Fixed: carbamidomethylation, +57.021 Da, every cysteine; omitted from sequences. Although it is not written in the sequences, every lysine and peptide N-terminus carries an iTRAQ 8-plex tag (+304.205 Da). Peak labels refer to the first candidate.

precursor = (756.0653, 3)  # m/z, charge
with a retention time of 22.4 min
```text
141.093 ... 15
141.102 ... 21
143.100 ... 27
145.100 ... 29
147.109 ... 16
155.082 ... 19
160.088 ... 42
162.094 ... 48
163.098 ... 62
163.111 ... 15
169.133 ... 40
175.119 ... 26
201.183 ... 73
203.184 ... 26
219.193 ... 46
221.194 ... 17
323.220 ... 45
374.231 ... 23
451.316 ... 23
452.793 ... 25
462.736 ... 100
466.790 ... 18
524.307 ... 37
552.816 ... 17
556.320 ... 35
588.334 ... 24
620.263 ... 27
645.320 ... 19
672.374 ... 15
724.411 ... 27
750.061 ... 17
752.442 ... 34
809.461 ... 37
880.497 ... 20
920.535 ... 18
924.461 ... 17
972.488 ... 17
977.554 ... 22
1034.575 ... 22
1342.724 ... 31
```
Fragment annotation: 175.119 y1 +R, 556.320 y6, 752.442 y8 +PV, 809.461 y9 +G, 880.497 y10 +A, 977.554 y11 +P, 1034.575 y12 +G, 645.320 b11^2, 1342.724 y16-H2O, 924.461 b18-NH3^2, 750.061 precursor-H2O^3
Possible sequences:
- SGDRGETGPAGPAGPVGPVGAR (high, 90%)
Modified residues: only the fixed ones; Elemental formula: C88[13C]7H156N31[15N]O32; Precursor error: -1.2 ppm; Intensity explained: 23%; Bond coverage: 7 of 21; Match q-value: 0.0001; Protein: Collagen alpha-1(I) chain (COL1A1, P02452); Protein positions: 1063-1084; Neutral mass: 2265.174 Da; Stretches of unproven order: S1-A10, P15-V16, G17-A21

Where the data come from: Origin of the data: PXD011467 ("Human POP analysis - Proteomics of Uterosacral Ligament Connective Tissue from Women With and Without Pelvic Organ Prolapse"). Sample origin: Homo sapiens. Recorded for this sample: material: uterosacral ligament connective tissue. Proteolytic enzyme: trypsin. The instrument was Q Exactive.